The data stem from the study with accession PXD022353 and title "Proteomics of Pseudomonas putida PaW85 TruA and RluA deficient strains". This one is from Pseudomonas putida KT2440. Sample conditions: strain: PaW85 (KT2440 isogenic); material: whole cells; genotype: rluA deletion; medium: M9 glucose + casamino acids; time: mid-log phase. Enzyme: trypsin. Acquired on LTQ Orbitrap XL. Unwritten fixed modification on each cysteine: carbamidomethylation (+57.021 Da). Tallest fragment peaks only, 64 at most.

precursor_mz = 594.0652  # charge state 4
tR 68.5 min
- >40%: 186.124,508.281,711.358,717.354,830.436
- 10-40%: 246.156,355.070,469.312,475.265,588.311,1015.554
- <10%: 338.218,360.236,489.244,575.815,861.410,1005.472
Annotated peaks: 360.236 y3 | 475.265 y4 | 711.358 y18+++ | 861.410 y14++ | 1005.472 y8
Best match: LKPGQKPQQTYVEQCLN(deam)GRK (moderate, 70%)